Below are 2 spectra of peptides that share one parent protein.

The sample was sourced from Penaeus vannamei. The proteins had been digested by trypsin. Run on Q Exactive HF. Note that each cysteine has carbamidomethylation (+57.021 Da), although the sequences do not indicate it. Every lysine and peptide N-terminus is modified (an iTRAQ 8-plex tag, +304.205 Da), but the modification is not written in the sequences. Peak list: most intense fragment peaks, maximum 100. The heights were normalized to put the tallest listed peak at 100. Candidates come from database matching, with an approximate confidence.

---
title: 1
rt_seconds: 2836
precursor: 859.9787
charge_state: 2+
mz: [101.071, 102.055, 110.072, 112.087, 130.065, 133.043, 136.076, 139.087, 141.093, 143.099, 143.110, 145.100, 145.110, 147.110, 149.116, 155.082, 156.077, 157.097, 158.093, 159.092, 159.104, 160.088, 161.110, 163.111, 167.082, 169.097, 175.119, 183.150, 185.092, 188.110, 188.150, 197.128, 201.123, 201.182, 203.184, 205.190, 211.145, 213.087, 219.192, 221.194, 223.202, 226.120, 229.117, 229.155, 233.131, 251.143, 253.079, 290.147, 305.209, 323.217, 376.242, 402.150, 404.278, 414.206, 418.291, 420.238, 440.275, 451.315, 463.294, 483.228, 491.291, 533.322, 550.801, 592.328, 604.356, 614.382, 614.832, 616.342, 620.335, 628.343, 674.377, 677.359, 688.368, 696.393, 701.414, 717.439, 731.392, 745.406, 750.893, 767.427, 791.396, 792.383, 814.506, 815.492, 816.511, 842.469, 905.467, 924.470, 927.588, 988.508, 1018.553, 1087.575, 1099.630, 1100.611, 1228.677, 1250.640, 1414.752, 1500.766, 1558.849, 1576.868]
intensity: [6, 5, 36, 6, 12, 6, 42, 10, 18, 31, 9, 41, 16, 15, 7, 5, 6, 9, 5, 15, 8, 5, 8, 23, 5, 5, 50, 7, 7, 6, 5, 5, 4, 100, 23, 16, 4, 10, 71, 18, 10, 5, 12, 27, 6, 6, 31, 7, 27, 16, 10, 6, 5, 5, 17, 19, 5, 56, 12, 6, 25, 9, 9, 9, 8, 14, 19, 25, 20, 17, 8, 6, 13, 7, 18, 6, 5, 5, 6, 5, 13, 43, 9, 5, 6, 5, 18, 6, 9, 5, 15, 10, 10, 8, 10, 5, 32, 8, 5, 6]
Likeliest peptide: WEGDILSYK
Certainty: almost certain, 99%
Peaks accounted for:
- 451.315: y1
- 792.383: b4
- 136.076: imm(Y)
- 491.291: b1
- 620.335: b2
- 614.832: y8++
- 701.414: y3
- 905.467: b5
- 159.092: imm(W)
- 1018.553: b6
- 614.382: y2
- 463.294: a1
- 1099.630: y7
- 1228.677: y8
- 1087.575: b7-H2O
- 814.506: y4
- 927.588: y5
- 677.359: b3
- 102.055: imm(E)
- 1250.640: b8-H2O

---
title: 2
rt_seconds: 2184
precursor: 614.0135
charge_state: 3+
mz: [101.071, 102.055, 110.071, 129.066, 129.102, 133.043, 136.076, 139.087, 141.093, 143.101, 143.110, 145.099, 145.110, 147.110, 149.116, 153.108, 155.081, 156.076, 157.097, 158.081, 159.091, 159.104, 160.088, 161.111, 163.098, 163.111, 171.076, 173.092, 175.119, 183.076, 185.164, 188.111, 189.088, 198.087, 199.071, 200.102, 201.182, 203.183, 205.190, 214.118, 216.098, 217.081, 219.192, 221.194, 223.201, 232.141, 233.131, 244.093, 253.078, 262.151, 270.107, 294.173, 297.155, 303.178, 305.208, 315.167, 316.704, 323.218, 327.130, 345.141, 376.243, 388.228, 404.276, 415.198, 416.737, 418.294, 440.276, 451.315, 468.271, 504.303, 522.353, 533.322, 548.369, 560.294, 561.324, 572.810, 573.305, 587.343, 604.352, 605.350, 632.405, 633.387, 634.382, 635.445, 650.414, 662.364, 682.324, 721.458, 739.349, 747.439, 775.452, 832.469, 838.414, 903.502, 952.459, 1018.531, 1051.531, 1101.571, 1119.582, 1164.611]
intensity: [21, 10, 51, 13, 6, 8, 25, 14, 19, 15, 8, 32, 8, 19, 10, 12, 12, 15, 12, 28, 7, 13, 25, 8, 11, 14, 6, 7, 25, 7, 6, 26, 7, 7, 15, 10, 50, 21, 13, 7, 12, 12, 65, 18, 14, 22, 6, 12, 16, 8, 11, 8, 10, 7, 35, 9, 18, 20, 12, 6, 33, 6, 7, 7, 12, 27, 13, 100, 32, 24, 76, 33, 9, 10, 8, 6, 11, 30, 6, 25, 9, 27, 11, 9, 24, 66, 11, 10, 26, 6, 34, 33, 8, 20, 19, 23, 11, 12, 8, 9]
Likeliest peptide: LDEIGADTAQAK
Certainty: almost certain, 99%
Peaks accounted for:
- 451.315: y1
- 522.353: y2
- 662.364: b3
- 775.452: b4
- 533.322: b2
- 832.469: b5
- 418.294: b1
- 633.387: y3-NH3
- 650.414: y3
- 1018.531: b7
- 101.071: imm(Q)
- 903.502: b6
- 1101.571: b8-H2O
- 244.093: GAD internal
- 721.458: y4
- 102.055: imm(E)
- 632.405: y3-H2O
- 1119.582: b8
- 345.141: GADT internal

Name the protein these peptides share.
ATP-binding cassette sub-family F member 2 (C7M84_015161, A0A3R7LX13).

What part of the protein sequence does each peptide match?
LDEIGADTAQAK (211-222), WEGDILSYK (609-617).

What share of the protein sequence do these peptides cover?
21 of the 739 residues, or 3%.